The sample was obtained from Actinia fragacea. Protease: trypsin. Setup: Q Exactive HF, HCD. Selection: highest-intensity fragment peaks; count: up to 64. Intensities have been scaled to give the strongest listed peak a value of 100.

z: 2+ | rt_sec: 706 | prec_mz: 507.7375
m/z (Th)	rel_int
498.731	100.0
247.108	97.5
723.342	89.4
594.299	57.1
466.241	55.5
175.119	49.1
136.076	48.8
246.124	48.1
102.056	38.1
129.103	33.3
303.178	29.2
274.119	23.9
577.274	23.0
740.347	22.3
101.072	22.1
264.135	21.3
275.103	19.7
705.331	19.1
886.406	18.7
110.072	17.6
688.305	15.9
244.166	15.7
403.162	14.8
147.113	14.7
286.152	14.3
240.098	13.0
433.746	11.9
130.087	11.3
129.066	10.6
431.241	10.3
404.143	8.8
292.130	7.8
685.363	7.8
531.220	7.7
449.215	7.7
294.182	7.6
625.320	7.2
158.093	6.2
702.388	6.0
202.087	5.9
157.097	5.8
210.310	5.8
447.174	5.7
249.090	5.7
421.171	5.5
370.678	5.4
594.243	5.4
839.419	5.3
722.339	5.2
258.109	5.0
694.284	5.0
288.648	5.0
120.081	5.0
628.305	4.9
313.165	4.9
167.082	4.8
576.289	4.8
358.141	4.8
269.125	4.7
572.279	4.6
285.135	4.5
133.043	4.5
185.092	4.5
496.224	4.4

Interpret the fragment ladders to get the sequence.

With a charge of 2+, the precursor at m/z 507.7375 amounts to 1013.460 Da as a neutral molecule.

y series, reading in from the C-terminus, initial value water plus a proton (19.018):
y1 175.119: +156.101 = R
y2 303.178: +128.059 = Q
y3 466.241: +163.063 = Y
y4 594.299: +128.058 = Q
y5 723.342: +129.043 = E
y6 886.406: +163.064 = Y
Final y -> MH+: 128.06 = Q

b series | from N-terminus | start H+ (1.007):
b2 292.130: +291.123 = a gap that could be Q + Y
b3 421.171: +129.041 = E

Matched to QYEQYQR, 1013.457 Da calc.

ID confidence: confident
Peak labels: 101.07 -> a1 | 102.06 -> imm E | 136.08 -> imm Y | 158.09 -> y1-NH3 | 175.12 -> y1 | 240.10 -> int. EQ-H2O | 258.11 -> int. EQ | 264.14 -> a2 | 274.12 -> b2-H2O | 275.10 -> b2-NH3 | 286.15 -> y2-NH3 | 292.13 -> b2 | 303.18 -> y2 | 403.16 -> b3-H2O | 404.14 -> b3-NH3 | 421.17 -> b3 | 449.22 -> y3-NH3 | 466.24 -> y3 | 498.73 -> precursor-H2O++ | 531.22 -> b4-H2O | 576.29 -> y4-H2O | 577.27 -> y4-NH3 | 594.30 -> y4 | 694.28 -> b5-H2O | 705.33 -> y5-H2O | 723.34 -> y5 | 886.41 -> y6